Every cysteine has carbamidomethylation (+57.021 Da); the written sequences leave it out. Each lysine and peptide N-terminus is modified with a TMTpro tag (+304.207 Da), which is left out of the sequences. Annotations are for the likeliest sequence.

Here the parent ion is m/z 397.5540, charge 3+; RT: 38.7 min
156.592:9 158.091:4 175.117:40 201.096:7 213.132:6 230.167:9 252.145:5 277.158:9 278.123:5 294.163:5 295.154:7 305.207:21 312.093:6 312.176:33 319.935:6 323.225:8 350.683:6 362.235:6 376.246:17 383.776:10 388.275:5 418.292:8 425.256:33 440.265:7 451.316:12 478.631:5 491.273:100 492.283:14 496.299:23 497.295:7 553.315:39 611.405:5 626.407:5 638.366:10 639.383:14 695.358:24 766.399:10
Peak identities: y(1) 175.117, y(2) 312.176, y(2)²⁺ 156.592, y(3) 425.256, y(3)²⁺ 213.132, y(4) 496.299, y(5) 553.315, y(5)²⁺ 277.158, b(1) 376.246, b(2) 491.273, b(4) 695.358, b(5) 766.399, y(1)-NH3 158.091, y(2)-H2O 294.163, y(2)-NH3 295.154
Interpretation: ADFGALHR
Estimated probability: 99%
Elemental formula: C47[13C]7H84N14[15N]2O14 | Explained intensity: 67% | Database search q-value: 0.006 | Neutral mass: 1189.640 Da

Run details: The study's record names Homo sapiens and Bos taurus. Recorded for this sample: strain: Expi293; material: cell line tryptic peptides; treatment: Tris quench. Peptides were produced with trypsin as the protease. Instrument: Orbitrap Ascend, HCD.